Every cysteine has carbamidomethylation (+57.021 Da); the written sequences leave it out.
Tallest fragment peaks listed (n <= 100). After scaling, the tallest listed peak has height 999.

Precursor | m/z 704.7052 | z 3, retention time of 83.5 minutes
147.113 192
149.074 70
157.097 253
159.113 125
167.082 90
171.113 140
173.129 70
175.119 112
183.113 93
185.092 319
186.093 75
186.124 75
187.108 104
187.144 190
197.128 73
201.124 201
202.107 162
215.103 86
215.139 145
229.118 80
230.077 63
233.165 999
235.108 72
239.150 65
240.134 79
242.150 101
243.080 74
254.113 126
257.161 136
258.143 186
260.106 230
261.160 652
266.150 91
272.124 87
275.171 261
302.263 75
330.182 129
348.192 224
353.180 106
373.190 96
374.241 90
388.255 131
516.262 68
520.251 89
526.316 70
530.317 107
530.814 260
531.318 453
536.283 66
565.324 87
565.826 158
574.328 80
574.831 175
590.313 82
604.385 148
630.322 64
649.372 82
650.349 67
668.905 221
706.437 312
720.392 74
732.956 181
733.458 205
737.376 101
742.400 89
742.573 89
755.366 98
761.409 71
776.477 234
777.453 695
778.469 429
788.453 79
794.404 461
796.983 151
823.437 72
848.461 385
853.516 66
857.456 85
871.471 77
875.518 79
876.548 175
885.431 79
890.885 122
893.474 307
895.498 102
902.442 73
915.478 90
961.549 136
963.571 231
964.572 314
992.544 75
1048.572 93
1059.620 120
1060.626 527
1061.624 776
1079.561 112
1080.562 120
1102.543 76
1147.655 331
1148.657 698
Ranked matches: {"AVANATSASFISVVGSEFVQK": "very high"}
Modifications: none; Calculated mass: 2111.0899 Da; Explained intensity: 17%; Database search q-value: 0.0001; Protein's organism: Ectocarpus siliculosus; Observed mass: 2111.094 Da; Order not fixed by the main ion series: A1-V2, N4-S12
Matched peaks: {"y_1": 147.113, "b_2": 171.113, "b_3": 242.150, "y_2-H2O": 257.161, "y_2-NH3": 258.143, "y_4++": 261.160, "y_2": 275.171, "y_3": 374.241, "y_5": 650.349, "y_6": 737.376, "b_9-H2O": 755.366, "y_7": 794.404, "y_8": 893.474, "b_10-H2O": 902.442, "y_9": 992.544, "b_12-H2O": 1102.543}

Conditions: Taxon: Ectocarpus siliculosus. The sample: strain: Ec32; material: histones from isolated nuclei; extract: acid-extracted histones, SDS-PAGE gel band, protease digest. Digestion enzyme: trypsin. Fragmentation by HCD; spectra measured on Q Exactive HF-X.